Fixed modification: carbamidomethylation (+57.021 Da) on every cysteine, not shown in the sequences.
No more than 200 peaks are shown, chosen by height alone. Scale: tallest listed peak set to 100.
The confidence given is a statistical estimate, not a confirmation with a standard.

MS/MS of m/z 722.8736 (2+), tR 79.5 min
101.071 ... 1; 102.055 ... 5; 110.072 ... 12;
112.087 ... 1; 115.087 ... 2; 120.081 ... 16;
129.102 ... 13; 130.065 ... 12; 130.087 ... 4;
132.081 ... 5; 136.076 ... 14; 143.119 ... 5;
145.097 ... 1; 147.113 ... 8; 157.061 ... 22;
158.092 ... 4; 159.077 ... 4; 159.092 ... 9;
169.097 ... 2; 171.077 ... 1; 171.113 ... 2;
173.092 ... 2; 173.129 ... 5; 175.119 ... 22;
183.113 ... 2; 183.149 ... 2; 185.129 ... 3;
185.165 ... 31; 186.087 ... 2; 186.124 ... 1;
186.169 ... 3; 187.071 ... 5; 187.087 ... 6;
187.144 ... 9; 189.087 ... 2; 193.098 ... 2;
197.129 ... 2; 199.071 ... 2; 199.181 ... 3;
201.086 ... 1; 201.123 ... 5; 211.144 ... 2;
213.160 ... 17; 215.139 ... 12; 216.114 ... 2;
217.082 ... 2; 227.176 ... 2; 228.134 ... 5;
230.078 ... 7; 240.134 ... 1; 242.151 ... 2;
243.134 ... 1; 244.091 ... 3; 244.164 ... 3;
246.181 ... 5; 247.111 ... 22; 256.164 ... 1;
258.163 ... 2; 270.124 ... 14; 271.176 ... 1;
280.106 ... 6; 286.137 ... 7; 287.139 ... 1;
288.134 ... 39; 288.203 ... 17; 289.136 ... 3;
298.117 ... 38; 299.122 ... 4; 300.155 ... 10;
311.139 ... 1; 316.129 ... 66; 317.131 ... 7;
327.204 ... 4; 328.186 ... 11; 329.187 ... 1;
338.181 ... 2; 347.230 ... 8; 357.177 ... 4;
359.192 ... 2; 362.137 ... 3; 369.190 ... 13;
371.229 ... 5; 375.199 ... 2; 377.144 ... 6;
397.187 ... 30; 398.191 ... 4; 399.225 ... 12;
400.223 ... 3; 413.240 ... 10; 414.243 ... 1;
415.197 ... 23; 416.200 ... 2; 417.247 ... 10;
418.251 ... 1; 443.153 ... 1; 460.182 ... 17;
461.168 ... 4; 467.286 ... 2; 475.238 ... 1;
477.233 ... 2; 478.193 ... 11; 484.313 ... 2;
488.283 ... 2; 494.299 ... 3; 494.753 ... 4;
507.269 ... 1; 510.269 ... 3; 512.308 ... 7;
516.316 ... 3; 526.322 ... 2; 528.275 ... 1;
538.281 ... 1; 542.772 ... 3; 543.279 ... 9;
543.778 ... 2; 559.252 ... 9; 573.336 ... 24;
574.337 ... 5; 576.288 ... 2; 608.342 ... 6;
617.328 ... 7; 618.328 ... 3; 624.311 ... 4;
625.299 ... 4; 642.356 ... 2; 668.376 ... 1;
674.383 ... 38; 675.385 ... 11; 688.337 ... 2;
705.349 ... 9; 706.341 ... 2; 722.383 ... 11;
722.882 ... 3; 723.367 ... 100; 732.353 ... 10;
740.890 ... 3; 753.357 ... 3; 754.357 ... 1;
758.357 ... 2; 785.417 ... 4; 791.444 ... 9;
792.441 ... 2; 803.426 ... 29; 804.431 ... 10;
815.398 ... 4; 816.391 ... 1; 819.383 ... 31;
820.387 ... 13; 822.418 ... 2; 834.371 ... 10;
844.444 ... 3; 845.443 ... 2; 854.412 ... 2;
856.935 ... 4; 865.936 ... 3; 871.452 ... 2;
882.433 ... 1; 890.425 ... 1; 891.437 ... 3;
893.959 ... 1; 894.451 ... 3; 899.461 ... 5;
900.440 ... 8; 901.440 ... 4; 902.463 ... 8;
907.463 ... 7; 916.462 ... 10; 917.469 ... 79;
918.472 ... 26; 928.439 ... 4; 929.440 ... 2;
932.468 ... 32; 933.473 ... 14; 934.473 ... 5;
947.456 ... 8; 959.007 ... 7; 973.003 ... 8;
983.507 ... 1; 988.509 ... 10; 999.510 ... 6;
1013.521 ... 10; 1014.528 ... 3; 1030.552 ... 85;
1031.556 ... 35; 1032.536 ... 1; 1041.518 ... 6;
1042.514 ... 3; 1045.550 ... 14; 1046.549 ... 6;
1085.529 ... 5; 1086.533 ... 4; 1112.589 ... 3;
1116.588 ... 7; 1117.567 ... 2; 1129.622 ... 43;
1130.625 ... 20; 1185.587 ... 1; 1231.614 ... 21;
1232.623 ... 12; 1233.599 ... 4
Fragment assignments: a1 = 102.055, imm R-NH3 = 112.087, y1-NH3 = 158.092, int(TG) = 159.077, imm W = 159.092, y1 = 175.119, int(VL-CO) = 185.165, int(VL-CO) isotope = 186.169, int(VL) = 213.160, int(EL-CO) = 215.139, int(LN) = 228.134, int(EL) = 243.134, int(NE) = 244.091, y2-NH3 = 271.176, a2 = 288.134, y2 = 288.203, a2 isotope = 289.136, b2-H2O = 298.117, b2-H2O isotope = 299.122, b2 = 316.129, b2 isotope = 317.131, int(VLN) = 327.204, int(LNE) = 357.177, b3-H2O = 397.187, b3-H2O isotope = 398.191, int(GVEL) = 399.225, y3-NH3 = 400.223, b3 = 415.197, b3 isotope = 416.200, y3 = 417.247, y3 isotope = 418.251, y9-NH3^2 = 507.269, b4-H2O = 510.269, y4 = 516.316, y5 = 573.336, y5 isotope = 574.337, b5-H2O = 624.311, b5-NH3 = 625.299, y6 = 674.383, y6 isotope = 675.385, b6-H2O = 753.357, b6-H2O isotope = 754.357, y7-H2O = 785.417, y7 = 803.426, y7 isotope = 804.431, b7-H2O = 854.412, y8-H2O = 899.461, y8-NH3 = 900.440, y8-NH3 isotope = 901.440, y8 = 917.469, y8 isotope = 918.472, y9-NH3 = 1013.521, y9-NH3 isotope = 1014.528, y9 = 1030.552, y9 isotope = 1031.556, y10-NH3 = 1112.589, y10 = 1129.622, y10 isotope = 1130.625
Suggested sequence: EWVLNETGVELR, probability 0.99
PTMs: none
Elemental formula: C64H101N17O21
Calculated monoisotopic mass: 1443.7358 Da
Mass error: -2.2 ppm
Cleavages seen: 10 of 11
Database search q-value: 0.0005
Residues whose order the peaks leave open: E1-W2

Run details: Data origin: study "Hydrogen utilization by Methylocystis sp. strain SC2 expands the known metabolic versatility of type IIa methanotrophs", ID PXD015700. The specimen is from Methylocystis hydrogenophila. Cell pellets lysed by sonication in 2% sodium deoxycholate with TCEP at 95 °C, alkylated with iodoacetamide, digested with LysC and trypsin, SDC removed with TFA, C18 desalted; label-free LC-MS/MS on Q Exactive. Recorded for this sample: strain: SC2; material: cells. Proteins were proteolysed with trypsin. Measured on Q Exactive.